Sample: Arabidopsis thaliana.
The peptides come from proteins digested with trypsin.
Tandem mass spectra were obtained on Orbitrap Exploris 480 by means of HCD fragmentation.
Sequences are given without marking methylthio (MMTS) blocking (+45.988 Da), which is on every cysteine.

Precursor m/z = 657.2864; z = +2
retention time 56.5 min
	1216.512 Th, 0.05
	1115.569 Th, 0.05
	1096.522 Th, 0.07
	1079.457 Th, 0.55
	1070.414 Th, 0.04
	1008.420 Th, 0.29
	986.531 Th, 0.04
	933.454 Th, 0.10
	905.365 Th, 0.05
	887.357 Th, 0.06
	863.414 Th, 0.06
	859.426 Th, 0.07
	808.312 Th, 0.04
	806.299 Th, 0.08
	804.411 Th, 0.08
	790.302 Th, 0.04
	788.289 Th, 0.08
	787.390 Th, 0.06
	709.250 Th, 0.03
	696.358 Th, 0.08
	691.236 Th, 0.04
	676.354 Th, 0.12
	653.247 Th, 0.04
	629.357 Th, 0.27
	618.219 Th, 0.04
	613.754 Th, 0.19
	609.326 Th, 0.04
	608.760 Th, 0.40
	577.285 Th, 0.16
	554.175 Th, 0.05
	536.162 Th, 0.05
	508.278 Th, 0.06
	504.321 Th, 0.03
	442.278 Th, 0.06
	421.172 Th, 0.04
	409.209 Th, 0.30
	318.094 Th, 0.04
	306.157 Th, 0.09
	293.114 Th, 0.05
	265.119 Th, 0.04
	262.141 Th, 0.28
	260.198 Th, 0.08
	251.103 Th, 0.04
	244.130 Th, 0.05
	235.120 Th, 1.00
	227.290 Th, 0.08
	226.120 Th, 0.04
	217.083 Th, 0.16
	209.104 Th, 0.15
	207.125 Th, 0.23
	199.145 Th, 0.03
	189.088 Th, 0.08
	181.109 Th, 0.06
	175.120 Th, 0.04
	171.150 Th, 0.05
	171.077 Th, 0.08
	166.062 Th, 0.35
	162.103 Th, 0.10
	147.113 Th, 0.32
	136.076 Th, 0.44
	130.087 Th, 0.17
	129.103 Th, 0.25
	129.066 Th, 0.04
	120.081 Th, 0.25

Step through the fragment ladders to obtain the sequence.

The precursor appears at m/z 657.2864 with charge 2+; its neutral mass is 1312.558 Da.

Start at 19.018 (water plus a proton) and follow the y series from the C-terminus:
y1 147.113: +128.095 = K
y2 262.141: +115.028 = D
y3 409.209: +147.068 = F
y4 508.278: +99.069 = V
y5 609.326: +101.048 = T
y6 696.358: +87.032 = S
y7 859.426: +163.068 = Y
y8 1008.420: +148.994 = C(+45.99)
y9 1079.457: +71.037 = A
y10 1216.512: +137.055 = H
Whole peptide (MH+) minus the last y ion: 97.05 = P

b series, read from the N-terminus, beginning at a proton (1.007):
b2 235.120: +234.113 = a gap, perhaps A + Y, or F + S, or H + P
b3 306.157: +71.037 = A
b5 618.219: +312.062 = a gap, perhaps C(+45.99) + Y
b7 806.299: +188.080 = a gap, perhaps G + M, or S + T
b8 905.365: +99.066 = V
Remainder from the last b ion to MH+ minus water: 390.19 = a stretch of undetermined residues

For the matched peptide, PHACYSTVFDK, the calculated mass is 1312.558 Da.

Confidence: 99%
What each peak is:
m/z 147.113: y1
m/z 262.141: y2
m/z 409.209: y3
m/z 508.278: y4
m/z 609.326: y5
m/z 696.358: y6
m/z 859.426: y7
m/z 1008.420: y8
m/z 1079.457: y9
m/z 1216.512: y10
m/z 608.760: y10^2+
m/z 235.120: b2
m/z 306.157: b3
m/z 618.219: b5
m/z 806.299: b7
m/z 905.365: b8
m/z 129.103: y1-H2O
m/z 130.087: y1-NH3
m/z 244.130: y2-H2O
m/z 788.289: b7-H2O
m/z 887.357: b8-H2O
m/z 207.125: a2
m/z 171.077: internal-ST-H2O
m/z 181.109: internal-HA-CO
m/z 189.088: internal-ST
m/z 209.104: internal-HA
m/z 251.103: internal-YS
m/z 120.081: immonium F
m/z 136.076: immonium Y